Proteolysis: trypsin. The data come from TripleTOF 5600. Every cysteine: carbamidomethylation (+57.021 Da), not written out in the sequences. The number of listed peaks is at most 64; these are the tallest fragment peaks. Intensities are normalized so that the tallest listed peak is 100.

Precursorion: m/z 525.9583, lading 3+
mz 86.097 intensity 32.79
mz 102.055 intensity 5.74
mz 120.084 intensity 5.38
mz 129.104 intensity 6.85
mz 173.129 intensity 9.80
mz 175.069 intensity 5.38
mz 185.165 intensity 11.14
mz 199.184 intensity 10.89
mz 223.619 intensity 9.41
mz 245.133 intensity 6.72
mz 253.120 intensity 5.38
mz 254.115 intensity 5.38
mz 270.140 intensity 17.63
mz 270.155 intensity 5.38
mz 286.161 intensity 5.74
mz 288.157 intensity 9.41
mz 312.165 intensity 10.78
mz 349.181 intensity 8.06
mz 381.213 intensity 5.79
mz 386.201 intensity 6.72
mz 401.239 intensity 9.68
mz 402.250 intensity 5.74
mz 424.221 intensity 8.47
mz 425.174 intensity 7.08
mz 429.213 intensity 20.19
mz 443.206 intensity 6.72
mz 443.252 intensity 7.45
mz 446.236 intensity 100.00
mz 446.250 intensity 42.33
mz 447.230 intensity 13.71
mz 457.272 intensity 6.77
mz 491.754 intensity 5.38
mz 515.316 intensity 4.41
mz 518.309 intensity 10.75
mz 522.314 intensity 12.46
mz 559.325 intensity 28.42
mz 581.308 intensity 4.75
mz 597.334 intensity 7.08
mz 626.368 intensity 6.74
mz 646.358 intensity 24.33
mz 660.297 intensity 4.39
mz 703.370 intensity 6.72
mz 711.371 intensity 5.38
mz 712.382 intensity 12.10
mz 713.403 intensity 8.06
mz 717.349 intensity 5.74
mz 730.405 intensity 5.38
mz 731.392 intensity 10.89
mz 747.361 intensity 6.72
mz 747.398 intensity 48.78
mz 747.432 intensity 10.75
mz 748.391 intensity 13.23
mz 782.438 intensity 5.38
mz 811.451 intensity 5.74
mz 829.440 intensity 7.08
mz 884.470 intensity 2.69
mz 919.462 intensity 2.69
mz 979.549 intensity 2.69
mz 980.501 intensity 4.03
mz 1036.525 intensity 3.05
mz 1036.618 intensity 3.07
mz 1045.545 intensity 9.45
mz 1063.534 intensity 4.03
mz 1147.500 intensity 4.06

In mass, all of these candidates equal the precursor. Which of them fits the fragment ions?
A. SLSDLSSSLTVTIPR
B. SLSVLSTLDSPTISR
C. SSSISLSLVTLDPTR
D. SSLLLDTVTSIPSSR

Pick D, SSLLLDTVTSIPSSR.

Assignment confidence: 99%
Peak assignments:
* 86.097 = imm(L/I)
* 175.069 = b2
* 223.619 = y4++
* 270.140 = b3-H2O
* 288.157 = b3
* 349.181 = y3
* 401.239 = b4
* 429.213 = y4-NH3
* 443.252 = int(LLDT)
* 446.236 = y4
* 559.325 = y5
* 646.358 = y6
* 712.382 = b7-H2O
* 730.405 = b7
* 747.398 = y7
* 811.451 = b8-H2O
* 829.440 = y8-NH3